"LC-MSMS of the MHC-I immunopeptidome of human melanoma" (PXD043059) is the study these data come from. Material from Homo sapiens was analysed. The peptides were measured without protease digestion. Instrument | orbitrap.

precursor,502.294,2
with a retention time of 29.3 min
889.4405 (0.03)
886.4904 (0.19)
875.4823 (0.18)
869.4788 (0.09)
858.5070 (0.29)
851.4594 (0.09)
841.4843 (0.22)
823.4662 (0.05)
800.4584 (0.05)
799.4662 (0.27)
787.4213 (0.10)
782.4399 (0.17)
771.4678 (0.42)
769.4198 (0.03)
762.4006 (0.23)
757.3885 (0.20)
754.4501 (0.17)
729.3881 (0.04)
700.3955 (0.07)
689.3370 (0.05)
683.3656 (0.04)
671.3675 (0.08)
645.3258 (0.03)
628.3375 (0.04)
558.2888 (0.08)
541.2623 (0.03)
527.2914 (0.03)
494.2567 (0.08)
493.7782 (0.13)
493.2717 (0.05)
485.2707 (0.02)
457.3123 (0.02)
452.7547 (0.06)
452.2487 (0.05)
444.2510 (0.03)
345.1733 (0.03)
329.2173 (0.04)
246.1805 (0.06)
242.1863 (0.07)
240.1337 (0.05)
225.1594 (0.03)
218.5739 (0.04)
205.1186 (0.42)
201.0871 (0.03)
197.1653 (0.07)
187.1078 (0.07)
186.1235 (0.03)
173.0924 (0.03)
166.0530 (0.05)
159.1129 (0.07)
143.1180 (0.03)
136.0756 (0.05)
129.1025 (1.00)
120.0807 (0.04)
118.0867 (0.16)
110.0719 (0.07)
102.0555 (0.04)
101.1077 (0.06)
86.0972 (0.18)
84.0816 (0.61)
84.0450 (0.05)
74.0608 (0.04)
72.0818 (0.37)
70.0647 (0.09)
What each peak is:
- immonium V, 72.0818
- immonium E-18, 84.0450
- immonium K-17, 84.0816
- immonium L/I, 86.0972
- a1, 101.1077
- immonium E, 102.0555
- y1, 118.0867
- y2-18, 187.1078
- y2, 205.1186
- b2-17, 225.1594
- b2, 242.1863
- b3, 329.2173
- b4, 457.3123
- parent-17^2+, 493.7782
- b6-17, 683.3656
- b6, 700.3955
- y7, 762.4006
- a7, 771.4678
- b7-17, 782.4399
- b7, 799.4662
- a8, 858.5070
- b8-17, 869.4788
- y8, 875.4823
- b8, 886.4904
Candidates:
* KLSKENVSV (99%)
Mods: none
Molecular formula: C43H78N12O15
Theoretical neutral mass: 1002.5710 Da
Matched intensity: 55%
Bonds covered: 7 of 8
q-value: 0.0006
Protein match: Capping protein-inhibiting regulator of actin dynamics (CRACD, Q6ZU35)
Location: 1121-1129
Species: Homo sapiens
Neutral mass: 1002.573 Da